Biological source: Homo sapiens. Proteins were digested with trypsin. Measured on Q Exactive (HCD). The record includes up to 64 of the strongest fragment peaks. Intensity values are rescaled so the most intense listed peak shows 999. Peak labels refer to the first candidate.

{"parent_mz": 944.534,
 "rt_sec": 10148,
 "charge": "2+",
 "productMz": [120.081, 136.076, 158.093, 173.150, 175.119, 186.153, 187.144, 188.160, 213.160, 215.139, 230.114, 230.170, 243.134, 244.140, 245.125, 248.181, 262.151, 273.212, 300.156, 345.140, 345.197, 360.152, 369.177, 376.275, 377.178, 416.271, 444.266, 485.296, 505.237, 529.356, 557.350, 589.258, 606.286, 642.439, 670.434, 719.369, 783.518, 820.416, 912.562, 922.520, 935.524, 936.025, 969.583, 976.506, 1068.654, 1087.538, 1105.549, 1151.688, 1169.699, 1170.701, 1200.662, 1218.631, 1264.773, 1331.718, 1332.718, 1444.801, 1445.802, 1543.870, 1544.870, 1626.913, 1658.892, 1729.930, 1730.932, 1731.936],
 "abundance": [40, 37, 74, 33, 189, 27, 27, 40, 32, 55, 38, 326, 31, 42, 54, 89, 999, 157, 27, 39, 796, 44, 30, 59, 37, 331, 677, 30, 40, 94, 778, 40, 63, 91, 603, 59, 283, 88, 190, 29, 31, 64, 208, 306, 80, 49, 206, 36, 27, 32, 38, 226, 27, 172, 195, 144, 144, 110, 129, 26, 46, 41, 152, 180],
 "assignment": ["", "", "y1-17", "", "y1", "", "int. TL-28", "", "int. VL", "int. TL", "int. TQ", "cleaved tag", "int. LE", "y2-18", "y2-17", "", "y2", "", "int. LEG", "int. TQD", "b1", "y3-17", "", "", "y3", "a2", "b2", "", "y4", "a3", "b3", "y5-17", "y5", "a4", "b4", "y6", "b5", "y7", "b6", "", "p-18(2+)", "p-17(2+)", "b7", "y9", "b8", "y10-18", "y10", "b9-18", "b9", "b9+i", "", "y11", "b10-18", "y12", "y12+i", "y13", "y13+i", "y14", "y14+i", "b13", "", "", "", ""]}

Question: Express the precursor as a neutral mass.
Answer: The value is 1887.053 Da, the product of (m/z − 1.00728) and 2.

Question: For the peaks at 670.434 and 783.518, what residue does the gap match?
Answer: With a residue mass of 113.084, leucine or isoleucine (L/I) matches the gap of 113.084.

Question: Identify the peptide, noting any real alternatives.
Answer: [+229.1629]-DVLLLEGVTLTQDSR
ID confidence: firm